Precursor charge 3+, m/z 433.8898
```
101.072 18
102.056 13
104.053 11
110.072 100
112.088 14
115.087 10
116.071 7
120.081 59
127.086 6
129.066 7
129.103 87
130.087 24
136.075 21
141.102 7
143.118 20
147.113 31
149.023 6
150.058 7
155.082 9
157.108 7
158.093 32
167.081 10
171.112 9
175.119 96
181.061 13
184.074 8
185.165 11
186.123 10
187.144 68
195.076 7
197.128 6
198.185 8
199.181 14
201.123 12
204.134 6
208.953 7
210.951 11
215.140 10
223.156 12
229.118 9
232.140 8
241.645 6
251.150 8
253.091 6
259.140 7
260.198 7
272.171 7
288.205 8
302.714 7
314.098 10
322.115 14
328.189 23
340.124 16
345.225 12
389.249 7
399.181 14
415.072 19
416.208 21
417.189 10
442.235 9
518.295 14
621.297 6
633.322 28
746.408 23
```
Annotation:
m/z 110.07: imm H
m/z 175.12: y1
m/z 187.14: a2
m/z 158.09: y1-NH3
m/z 633.32: y5
m/z 746.41: y6
m/z 340.12: int SDH
m/z 518.30: y4
m/z 112.09: imm R-NH3
m/z 322.12: int SDH-H2O
m/z 102.06: imm E
m/z 186.12: y3-H2O 2+
m/z 215.14: b2
m/z 442.24: y7 2+
m/z 389.25: y3
m/z 259.14: y2-NH3
m/z 157.11: y1-H2O
m/z 197.13: b2-H2O
Best hit: TLSDHIDEITR (almost certain)
Molecular formula: C54H90N16O21
Monoisotopic mass: 1298.6466 Da
Precursor mass error: +0.7 ppm
Bond coverage: 7 of 10
Source protein: F(1)-ATPase inhibitor IF(1), mitochondrial (inh1, V5IRA3)
Location: 78-88
Species: Neurospora crassa
Precursor neutral mass: 1298.648 Da
Order taken from the database: T1-L2, S3-D4, I9-T10

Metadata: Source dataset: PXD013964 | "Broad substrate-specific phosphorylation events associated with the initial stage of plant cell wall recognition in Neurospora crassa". Sample source (organism): Neurospora crassa. The digest was prepared with trypsin. Instrument for these spectra: Q Exactive.